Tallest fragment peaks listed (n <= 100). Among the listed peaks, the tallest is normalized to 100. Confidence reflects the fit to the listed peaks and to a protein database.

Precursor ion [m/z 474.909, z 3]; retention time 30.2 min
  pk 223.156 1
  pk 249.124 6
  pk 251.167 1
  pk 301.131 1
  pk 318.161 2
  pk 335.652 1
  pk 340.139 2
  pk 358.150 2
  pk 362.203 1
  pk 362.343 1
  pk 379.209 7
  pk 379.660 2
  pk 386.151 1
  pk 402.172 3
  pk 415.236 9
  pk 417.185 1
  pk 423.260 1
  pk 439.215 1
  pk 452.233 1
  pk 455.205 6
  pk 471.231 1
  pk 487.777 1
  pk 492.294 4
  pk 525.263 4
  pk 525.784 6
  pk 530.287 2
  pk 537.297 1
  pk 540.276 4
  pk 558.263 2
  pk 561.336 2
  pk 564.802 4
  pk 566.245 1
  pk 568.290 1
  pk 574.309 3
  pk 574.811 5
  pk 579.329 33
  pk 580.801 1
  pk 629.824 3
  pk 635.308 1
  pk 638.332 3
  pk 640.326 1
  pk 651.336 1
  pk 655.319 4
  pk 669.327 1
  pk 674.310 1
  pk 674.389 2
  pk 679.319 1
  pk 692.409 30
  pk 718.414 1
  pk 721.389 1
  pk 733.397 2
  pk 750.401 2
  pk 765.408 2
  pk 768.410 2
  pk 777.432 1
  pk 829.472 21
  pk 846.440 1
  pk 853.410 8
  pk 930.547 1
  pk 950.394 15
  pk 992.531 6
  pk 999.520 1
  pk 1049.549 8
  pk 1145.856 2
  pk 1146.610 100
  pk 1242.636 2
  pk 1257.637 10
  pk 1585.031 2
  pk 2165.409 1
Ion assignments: 379.209: y3; 492.294: y4; 579.329: y5; 692.409: y6; 829.472: y7; 415.236: y7^2; 992.531: y8; 1049.549: y9; 1146.610: y10; 638.332: y11^2; 674.389: y6-H2O; 564.802: y10-H2O^2; 1257.637: y11-H2O; 629.824: y11-NH3^2; 249.124: a2; 301.131: YH internal; 358.150: GYH internal; 455.205: PGYH internal; 568.290: PGYHL internal; 655.319: PGYHLS internal
What it could be:
#1 FEPGYHLSIFGR 0.99
Calculated mass: 1421.7092 Da
Intensity explained: 71%
Cleavages seen: 9 of 11
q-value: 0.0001

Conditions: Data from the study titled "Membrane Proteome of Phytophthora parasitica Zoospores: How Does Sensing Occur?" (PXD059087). This one is from Phytophthora nicotianae. Digestion of the proteins employed trypsin. Measurements were performed with timsTOF Pro as the instrument.